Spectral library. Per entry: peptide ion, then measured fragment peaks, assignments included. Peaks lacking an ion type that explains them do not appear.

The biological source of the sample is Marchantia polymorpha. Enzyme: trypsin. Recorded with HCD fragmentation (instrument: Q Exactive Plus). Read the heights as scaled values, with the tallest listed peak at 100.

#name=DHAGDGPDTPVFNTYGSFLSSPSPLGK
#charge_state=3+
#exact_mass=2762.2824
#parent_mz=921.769
|| mass/charge || rel_int || assignment ||
|| 120.081 || 67 || imm(F) ||
|| 129.102 || 15 || y1-H2O ||
|| 136.076 || 45 || imm(Y) ||
|| 147.112 || 13 || y1 ||
|| 169.133 || 16 || int(PV-CO) ||
|| 197.129 || 19 || int(PV) ||
|| 198.086 || 9 || int(NT-H2O) ||
|| 204.134 || 36 || y2 ||
|| 216.097 || 20 || int(NT) ||
|| 253.093 || 29 || b2 ||
|| 262.118 || 17 || int(FN) ||
|| 324.128 || 15 || b3 ||
|| 345.156 || 16 || int(FNT-H2O) ||
|| 363.165 || 11 || int(FNT) ||
|| 414.270 || 63 || y4 ||
|| 433.667 || 9 || b9 2+ ||
|| 458.239 || 11 || int(PVFN) ||
|| 473.187 || 9 || b10-H2O 2+ ||
|| 482.192 || 10 || b10 2+ ||
|| 496.177 || 17 || b5 ||
|| 531.728 || 11 || b11 2+ ||
|| 553.195 || 12 || b6 ||
|| 598.354 || 83 || y6 ||
|| 605.258 || 9 || b12 2+ ||
|| 653.270 || 9 || b13-H2O 2+ ||
|| 662.284 || 11 || b13 2+ ||
|| 685.387 || 65 || y7 ||
|| 703.800 || 50 || b14-H2O 2+ ||
|| 712.806 || 41 || b14 2+ ||
|| 765.276 || 25 || b8 ||
|| 772.420 || 100 || y8 ||
|| 785.332 || 8 || b15-H2O 2+ ||
|| 785.829 || 12 || b15-NH3 2+ ||
|| 848.312 || 36 || b9-H2O ||
|| 857.355 || 12 || b17-H2O 2+ ||
|| 866.326 || 67 || b9 ||
|| 885.503 || 64 || y9 ||
|| 1032.575 || 32 || y10 ||
|| 1034.452 || 8 || a11 ||
|| 1062.447 || 76 || b11 ||
|| 1119.603 || 30 || y11 ||
|| 1158.599 || 8 || y12-H2O ||
|| 1176.624 || 92 || y12 ||
|| 1209.511 || 37 || b12 ||
|| 1323.553 || 15 || b13 ||
|| 1339.688 || 37 || y13 ||
|| 1406.583 || 9 || b14-H2O ||
|| 1440.736 || 13 || y14 ||
|| 1554.768 || 8 || y15 ||
$$$$
P(correct): 0.99

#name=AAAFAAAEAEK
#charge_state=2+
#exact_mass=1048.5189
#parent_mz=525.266
|| mass/charge || rel_int || assignment ||
|| 115.087 || 51 || a2 ||
|| 120.081 || 42 || imm(F) ||
|| 129.102 || 21 || y1-H2O ||
|| 130.086 || 7 || y1-NH3 ||
|| 143.081 || 95 || b2 ||
|| 147.113 || 19 || y1 ||
|| 191.118 || 43 || int(AF-CO) ||
|| 214.118 || 61 || b3 ||
|| 219.112 || 27 || int(AF) ||
|| 272.124 || 8 || int(AAE) ||
|| 276.155 || 9 || y2 ||
|| 290.149 || 22 || int(AAF) ||
|| 333.191 || 13 || a4 ||
|| 343.162 || 9 || int(AAAE) ||
|| 347.192 || 21 || y3 ||
|| 361.187 || 13 || b4 ||
|| 432.221 || 7 || b5 ||
|| 476.234 || 11 || y4 ||
|| 547.271 || 29 || y5 ||
|| 618.308 || 59 || y6 ||
|| 689.345 || 100 || y7 ||
|| 836.413 || 51 || y8 ||
|| 907.451 || 41 || y9 ||
$$$$
P(correct): 0.99

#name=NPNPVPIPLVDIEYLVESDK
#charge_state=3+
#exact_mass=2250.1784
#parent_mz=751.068
|| mass/charge || rel_int || assignment ||
|| 129.102 || 6 || y1-H2O ||
|| 136.075 || 17 || imm(Y) ||
|| 147.112 || 9 || y1 ||
|| 183.148 || 22 || int(PI-CO) ||
|| 195.076 || 3 || b2-NH3 ||
|| 201.122 || 14 || int(DI-CO) ||
|| 211.143 || 29 || int(PI) ||
|| 212.102 || 18 || b2 ||
|| 229.117 || 10 || int(DI) ||
|| 243.132 || 6 || int(IE) ||
|| 244.128 || 9 || y2-H2O ||
|| 262.138 || 8 || y2 ||
|| 277.153 || 4 || int(YL) ||
|| 293.111 || 4 || int(EY) ||
|| 309.118 || 4 || b3-NH3 ||
|| 310.211 || 8 || int(VPI) ||
|| 326.143 || 5 || b3 ||
|| 349.170 || 28 || y3 ||
|| 358.160 || 8 || int(DIE) ||
|| 406.174 || 3 || b4-NH3 ||
|| 406.196 || 4 || int(IEY) ||
|| 407.262 || 6 || int(PVPI) ||
|| 408.221 || 8 || int(PNPV) ||
|| 425.237 || 50 || int(PLVD) ||
|| 460.201 || 10 || y4-H2O ||
|| 478.212 || 27 || y4 ||
|| 494.269 || 4 || a5 ||
|| 505.239 || 9 || b5-NH3 ||
|| 521.222 || 5 || int(DIEY) ||
|| 522.264 || 40 || b5 ||
|| 577.280 || 31 || y5 ||
|| 618.354 || 5 || int(PNPVPI) ||
|| 635.370 || 9 || int(PIPLVD) ||
|| 667.361 || 5 || int(PLVDIE) ||
|| 690.364 || 22 || y6 ||
|| 715.374 || 12 || b7-NH3 ||
|| 732.400 || 100 || b7 ||
|| 760.393 || 9 || y13 2+ ||
|| 853.425 || 44 || y7 ||
|| 925.505 || 5 || b9-NH3 ||
|| 942.535 || 23 || b9 ||
|| 964.458 || 5 || y8-H2O ||
|| 982.467 || 46 || y8 ||
|| 1041.606 || 6 || b10 ||
|| 1095.551 || 14 || y9 ||
|| 1156.630 || 27 || b11 ||
|| 1210.577 || 37 || y10 ||
|| 1309.645 || 19 || y11 ||
|| 1398.750 || 4 || b13 ||
|| 1422.724 || 5 || y12 ||
|| 1519.777 || 6 || y13 ||
$$$$
P(correct): 0.95

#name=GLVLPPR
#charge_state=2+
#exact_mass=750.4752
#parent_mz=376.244
|| mass/charge || rel_int || assignment ||
|| 112.087 || 3 || imm(R-NH3) ||
|| 143.118 || 68 || a2 ||
|| 157.108 || 4 || y1-H2O ||
|| 171.112 || 51 || b2 ||
|| 175.118 || 32 || y1 ||
|| 185.164 || 26 || int(LV-CO) ||
|| 211.145 || 5 || int(LP) ||
|| 213.159 || 10 || int(LV) ||
|| 255.143 || 7 || y2-NH3 ||
|| 270.180 || 32 || b3 ||
|| 272.170 || 9 || y2 ||
|| 351.213 || 6 || y3-H2O ||
|| 352.196 || 14 || y3-NH3 ||
|| 369.223 || 100 || y3 ||
|| 482.307 || 69 || y4 ||
|| 581.376 || 53 || y5 ||
$$$$
P(correct): 0.99